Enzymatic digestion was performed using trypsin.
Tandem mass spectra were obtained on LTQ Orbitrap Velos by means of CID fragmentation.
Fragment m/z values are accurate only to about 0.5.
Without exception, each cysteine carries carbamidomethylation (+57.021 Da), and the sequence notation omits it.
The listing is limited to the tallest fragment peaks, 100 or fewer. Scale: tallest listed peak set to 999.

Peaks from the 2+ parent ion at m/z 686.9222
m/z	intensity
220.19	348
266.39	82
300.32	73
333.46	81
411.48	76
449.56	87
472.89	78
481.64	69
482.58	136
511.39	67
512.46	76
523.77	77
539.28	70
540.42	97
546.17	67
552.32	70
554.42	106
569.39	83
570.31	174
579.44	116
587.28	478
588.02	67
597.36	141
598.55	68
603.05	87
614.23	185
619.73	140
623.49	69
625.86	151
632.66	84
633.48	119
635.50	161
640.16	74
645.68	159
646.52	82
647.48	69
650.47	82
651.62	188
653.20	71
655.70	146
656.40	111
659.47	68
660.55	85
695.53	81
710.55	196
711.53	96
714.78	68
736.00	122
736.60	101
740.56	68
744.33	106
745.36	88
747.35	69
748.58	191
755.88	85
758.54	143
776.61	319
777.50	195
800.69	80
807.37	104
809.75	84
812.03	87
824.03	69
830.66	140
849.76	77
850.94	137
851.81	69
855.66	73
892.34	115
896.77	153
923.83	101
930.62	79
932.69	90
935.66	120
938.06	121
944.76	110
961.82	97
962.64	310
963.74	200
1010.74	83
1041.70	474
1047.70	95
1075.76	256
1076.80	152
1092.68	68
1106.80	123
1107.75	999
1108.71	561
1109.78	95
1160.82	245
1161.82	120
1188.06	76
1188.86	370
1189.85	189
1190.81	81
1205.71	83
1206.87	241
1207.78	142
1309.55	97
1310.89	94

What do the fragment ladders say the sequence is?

The uncharged mass of the precursor at m/z 686.9222 (2+) is 1371.830 Da.

Beginning at water plus a proton (19.018), read the y ions from the C-terminus:
y? 411.48: +392.46 = a gap, not read here
y? 597.36: +185.88 = W
y? 710.55: +113.19 = L/I
y? 809.75: +99.20 = V
y? 896.77: +87.02 = S
y? 1010.74: +113.97 = N
y? 1107.75: +97.01 = P
y? 1206.87: +99.12 = V
MH+ - last y ion: 165.97 = a gap, not read here

Starting from a proton (1.007), the b series reads from the N-terminus:
b2 266.39: +265.38 = a gap that fits H + K/Q (order open)
b? 776.61: +510.22 = a gap, not read here
b? 962.64: +186.03 = W
b? 1075.76: +113.12 = L/I
b? 1188.86: +113.10 = L/I
How far from the last b ion to MH+ minus water? 165.97 = a gap, not read here

Reading, N- to C-terminus: <165.97>VPNSVLWLL<165.97> (unresolved stretches are given as masses). Any L could be I.

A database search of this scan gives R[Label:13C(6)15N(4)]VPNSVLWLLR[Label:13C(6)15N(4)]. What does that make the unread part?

- R[Label:13C(6)15N(4)]: calculated 166.109, observed 165.97
- R[Label:13C(6)15N(4)]: calculated 166.109, observed 165.97
Whole peptide: calculated 1371.825 Da, measured 1371.830.

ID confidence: 0.99
Fragment ions:
411.48: y3
597.36: y4
710.55: y5
809.75: y6
896.77: y7
1010.74: y8
1107.75: y9
554.42: y9²⁺
1206.87: y10
266.39: b2
776.61: b7
962.64: b8
1075.76: b9
1188.86: b10
579.44: y4-H2O
758.54: b7-H2O
635.50: a6
748.58: a7
1160.82: a10
598.55: y4+i
711.53: y5+i
777.50: b7+i
963.74: b8+i
1076.80: b9+i
1108.71: y9+i
1207.78: y10+i